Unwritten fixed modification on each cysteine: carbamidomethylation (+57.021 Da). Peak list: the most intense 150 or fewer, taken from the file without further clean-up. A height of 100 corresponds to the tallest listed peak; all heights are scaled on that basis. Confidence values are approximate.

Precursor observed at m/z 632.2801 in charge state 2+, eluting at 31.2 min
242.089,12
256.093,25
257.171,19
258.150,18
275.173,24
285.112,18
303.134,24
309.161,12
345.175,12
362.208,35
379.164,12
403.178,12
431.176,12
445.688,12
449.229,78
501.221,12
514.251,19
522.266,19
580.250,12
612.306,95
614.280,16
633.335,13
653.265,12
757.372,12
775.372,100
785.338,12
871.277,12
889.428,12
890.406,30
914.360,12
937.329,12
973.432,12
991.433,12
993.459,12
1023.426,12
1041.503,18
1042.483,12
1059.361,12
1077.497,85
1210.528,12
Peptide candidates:
* DASTNYYSSQK - 99%
Modified residues: none; Chemical formula: C53H78N14O22; Mass error: +3.3 ppm; Bond coverage: 5 of 10; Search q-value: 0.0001; Observed mass: 1262.546 Da; Residues the ladder does not order: D1-A2, S3-N5, Y7-S8, Q10-K11
Interpreted peaks:
256.093	b3-H2O
258.150	y2-NH3
275.173	y2
303.134	internal STN
362.208	y3
379.164	internal TNY
612.306	y5
775.372	y6
973.432	y8-NH3
1077.497	y9

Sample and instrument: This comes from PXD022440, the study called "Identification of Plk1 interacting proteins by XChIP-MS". The sample material stems from Xenopus laevis. Experimental condition: material: chromatin immunoprecipitate from sperm nuclei replicated in egg extract; extract: formaldehyde cross-linked chromatin immunoprecipitation, in-gel tryptic digest. Cleavage enzyme: trypsin. The spectra were recorded on TripleTOF 4600.